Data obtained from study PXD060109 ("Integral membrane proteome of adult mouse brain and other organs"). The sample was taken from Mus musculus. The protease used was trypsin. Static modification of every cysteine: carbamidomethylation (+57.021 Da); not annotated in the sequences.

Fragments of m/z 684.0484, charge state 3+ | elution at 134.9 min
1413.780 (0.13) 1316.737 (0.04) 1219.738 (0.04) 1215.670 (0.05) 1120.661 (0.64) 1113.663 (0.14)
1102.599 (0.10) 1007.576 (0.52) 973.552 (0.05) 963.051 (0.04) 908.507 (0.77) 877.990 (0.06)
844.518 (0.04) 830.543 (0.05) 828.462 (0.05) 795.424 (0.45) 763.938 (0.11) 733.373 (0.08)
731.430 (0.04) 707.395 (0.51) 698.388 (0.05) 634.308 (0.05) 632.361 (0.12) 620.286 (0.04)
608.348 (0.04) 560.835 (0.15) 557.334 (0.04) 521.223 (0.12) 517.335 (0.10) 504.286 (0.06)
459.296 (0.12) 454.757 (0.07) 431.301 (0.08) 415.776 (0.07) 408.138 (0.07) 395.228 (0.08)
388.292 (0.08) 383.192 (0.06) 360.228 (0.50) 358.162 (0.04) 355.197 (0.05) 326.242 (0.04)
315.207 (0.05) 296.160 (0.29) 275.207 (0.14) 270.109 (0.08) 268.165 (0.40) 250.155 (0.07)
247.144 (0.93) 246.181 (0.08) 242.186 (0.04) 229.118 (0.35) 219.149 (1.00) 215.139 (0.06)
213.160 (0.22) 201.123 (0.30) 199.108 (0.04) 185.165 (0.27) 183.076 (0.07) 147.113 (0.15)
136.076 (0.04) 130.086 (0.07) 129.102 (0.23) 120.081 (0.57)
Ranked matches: {"[+27.9949]-PGIVELPTLEELKVEEVK": "80%"}
Precursor neutral mass: 2049.123 Da
Fragment assignments: y12++ at 707.395, a3+ at 268.165, b3+ at 296.160, y1-H2O+ at 129.102, y1+ at 147.113, y12+ at 1413.780, y13++ at 763.938, y9+ at 1102.599, y2+ at 246.181, b4+ at 395.228, b2+ at 183.076, y1-NH3+ at 130.086, y15++ at 877.990, y8+ at 973.552, y12-H2O++ at 698.388, y10+ at 1215.670, y14++ at 828.462, y6+ at 731.430, y17++ at 963.051, int VEE at 358.162, y11+ at 1316.737, y10++ at 608.348, y7+ at 844.518